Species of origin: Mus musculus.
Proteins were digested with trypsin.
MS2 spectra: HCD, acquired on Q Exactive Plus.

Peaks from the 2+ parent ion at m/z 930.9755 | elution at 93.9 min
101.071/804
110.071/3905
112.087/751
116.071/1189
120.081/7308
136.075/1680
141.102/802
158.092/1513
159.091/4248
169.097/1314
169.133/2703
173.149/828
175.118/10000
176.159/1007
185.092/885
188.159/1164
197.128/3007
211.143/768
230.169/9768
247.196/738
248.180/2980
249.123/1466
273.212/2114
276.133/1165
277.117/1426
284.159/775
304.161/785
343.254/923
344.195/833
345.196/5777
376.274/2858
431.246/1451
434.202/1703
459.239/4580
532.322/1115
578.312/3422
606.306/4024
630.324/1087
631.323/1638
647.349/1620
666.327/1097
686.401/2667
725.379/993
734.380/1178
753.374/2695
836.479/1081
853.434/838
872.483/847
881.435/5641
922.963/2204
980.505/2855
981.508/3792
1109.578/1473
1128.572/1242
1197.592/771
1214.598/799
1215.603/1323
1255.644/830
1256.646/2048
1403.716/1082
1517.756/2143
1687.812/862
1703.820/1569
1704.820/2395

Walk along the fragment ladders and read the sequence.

The precursor ion (m/z 930.9755, charge 2+) has a neutral mass of 1859.936 Da.

y ions read from the C-terminal end; the starting point is water plus a proton (19.018):
y1 175.118: +156.100 = R
y2 304.161: +129.043 = E
y ion 647.349: +343.188 = unidentified residues
y ion 734.380: +87.031 = S
y ion 1255.644: +521.264 = unidentified residues
Final y -> MH+: 605.30 = unidentified residues

Reading from the N-terminal end, the b series starts at a proton (1.007):
b1 345.196: +344.189 = D with the terminal +229.16
b2 459.239: +114.043 = N
b3 606.306: +147.067 = F
b4 753.374: +147.068 = F
b5 881.435: +128.061 = Q
b6 980.505: +99.070 = V
b8 1214.598: +234.093 = perhaps A + Y, or F + S, or H + P (order unknown)

Given the precursor mass, the b ion at 980.505 and the y ion at 734.380 break bonds that are 147.07 apart: F

Sequence with mass gaps: (+229.16)-DNFFQVFS<gap 343.188>ER.

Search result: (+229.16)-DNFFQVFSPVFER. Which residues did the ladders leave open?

343.188 = PVF (calculated 343.190)
Whole peptide: calculated 1859.941 Da, measured 1859.936.

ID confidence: 0.99
Fragment assignments: 175.118 y(1), 304.161 y(2), 647.349 y(5), 734.380 y(6), 1255.644 y(10), 345.196 b(1), 459.239 b(2), 606.306 b(3), 753.374 b(4), 881.435 b(5), 980.505 b(6), 1214.598 b(8), 158.092 y(1)-NH3, 434.202 y(3)-NH3, 630.324 y(5)-NH3, 431.246 a(2), 578.312 a(3), 725.379 a(4), 853.434 a(5), 169.133 int PV-CO, 185.092 int SP, 197.128 int PV, 249.123 int FE-CO, 276.133 int FQ, 277.117 int FE, 284.159 int SPV, 344.195 int PVF, 101.071 immonium Q, 112.087 immonium R-NH3, 120.081 immonium F, 230.169 whole tag